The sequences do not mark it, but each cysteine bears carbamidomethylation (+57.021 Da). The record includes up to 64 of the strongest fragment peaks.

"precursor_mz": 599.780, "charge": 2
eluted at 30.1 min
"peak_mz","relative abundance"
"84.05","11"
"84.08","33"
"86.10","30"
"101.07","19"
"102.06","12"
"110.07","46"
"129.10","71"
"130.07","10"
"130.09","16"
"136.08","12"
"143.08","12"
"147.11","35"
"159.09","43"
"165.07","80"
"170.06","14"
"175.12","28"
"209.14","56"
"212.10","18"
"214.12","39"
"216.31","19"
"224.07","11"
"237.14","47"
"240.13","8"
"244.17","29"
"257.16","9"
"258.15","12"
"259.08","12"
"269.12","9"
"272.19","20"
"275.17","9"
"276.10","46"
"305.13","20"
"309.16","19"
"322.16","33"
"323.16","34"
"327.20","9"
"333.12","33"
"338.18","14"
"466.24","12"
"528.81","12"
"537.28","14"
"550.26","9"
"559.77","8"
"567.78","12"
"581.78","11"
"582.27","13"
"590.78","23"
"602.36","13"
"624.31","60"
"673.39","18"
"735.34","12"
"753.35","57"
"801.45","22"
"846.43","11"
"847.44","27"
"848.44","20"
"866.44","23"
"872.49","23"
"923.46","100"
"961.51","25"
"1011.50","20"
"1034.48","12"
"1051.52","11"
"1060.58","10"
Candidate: M(ox)QGLESAQYR
Confidence: confident
Lower-ranked matches: nothing close
PTMs: oxidation on M1
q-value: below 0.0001
Neutral mass: 1197.545 Da
Residues whose order the peaks leave open: none
Peak annotations:
84.05 immonium E-H2O
86.10 immonium L/I
101.07 immonium Q
102.06 immonium E
136.08 immonium Y
175.12 y1
212.10 b2-CH4SO
259.08 b2-NH3
269.12 b3-CH4SO
276.10 b2
305.13 a3
333.12 b3
338.18 y2
466.24 y3
537.28 y4
567.78 prec-CH4SO++
624.31 y5
735.34 y6-H2O
753.35 y6
848.44 y7-H2O
866.44 y7
923.46 y8
1034.48 y9-NH3
1051.52 y9
Apparently also in the isolation window: AAALAQAAIDRK (2+), giving b2 143.08, y1 147.11, b3 214.12, b4 327.20, y5 602.36, y7 801.45, y8 872.49

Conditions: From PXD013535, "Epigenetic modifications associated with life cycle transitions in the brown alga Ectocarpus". Derived from Ectocarpus siliculosus. The peptides result from digestion with trypsin. The spectra come from Q Exactive HF-X, and fragmentation was by HCD.